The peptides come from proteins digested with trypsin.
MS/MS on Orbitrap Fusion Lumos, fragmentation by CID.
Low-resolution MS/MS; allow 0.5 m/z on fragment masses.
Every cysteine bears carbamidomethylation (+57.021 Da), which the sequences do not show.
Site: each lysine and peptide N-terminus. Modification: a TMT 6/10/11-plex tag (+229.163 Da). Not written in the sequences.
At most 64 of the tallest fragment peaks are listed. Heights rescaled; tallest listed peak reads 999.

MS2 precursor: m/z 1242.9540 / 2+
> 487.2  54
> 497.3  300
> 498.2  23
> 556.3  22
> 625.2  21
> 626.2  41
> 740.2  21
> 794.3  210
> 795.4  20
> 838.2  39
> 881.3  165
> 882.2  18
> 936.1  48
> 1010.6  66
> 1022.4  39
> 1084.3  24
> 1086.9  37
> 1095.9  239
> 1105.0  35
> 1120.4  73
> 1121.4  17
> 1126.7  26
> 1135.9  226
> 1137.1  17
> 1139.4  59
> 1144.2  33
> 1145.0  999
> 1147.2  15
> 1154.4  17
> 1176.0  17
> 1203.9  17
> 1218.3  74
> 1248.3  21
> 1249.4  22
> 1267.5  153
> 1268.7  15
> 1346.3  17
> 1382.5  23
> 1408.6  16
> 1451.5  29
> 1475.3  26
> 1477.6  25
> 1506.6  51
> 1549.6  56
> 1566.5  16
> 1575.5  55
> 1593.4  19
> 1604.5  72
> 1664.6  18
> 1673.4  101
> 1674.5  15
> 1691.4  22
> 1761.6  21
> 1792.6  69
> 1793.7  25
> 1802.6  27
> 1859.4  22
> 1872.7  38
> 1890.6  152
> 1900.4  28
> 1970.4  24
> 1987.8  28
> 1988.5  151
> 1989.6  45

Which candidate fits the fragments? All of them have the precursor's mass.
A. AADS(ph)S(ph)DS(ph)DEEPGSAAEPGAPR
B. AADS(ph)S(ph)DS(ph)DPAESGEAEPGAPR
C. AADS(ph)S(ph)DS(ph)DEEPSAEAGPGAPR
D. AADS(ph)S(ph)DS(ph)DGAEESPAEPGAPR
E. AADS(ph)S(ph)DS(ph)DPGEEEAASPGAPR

AADS(ph)S(ph)DS(ph)DGAEESPAEPGAPR, option D. The b and y ions that match come to 11 for A, 11 for B, 10 for C, 19 for D and 9 for E.

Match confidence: very strong, 99%
Ions assigned: y5 497.3, y8 794.3, y9 881.3, y10 1010.6, y11 1139.4, y13 1267.5, y14 1382.5, y15 1549.6, b3 487.2, b6 936.1, b8 1218.3, b10 1346.3, b11 1475.3, b12 1604.5, b13 1691.4, b15 1859.4, b16 1988.5, y13-H2O 1249.4, y15-H3PO4 1451.5, y16-H3PO4 1566.5, y18-H3PO4 1900.4, b4-H3PO4 556.3, b6-H3PO4 838.2, b8-H3PO4 1120.4, b10-H3PO4 1248.3, b12-H3PO4 1506.6, b13-H3PO4 1593.4, b13-H2O 1673.4, b15-H3PO4 1761.6, b16-H3PO4 1890.6, b16-H2O 1970.4, b17-H3PO4 1987.8, y5+i 498.2, y8+i 795.4, y9+i 882.2, y13+i 1268.7, b13-H2O+i 1674.5, b16+i 1989.6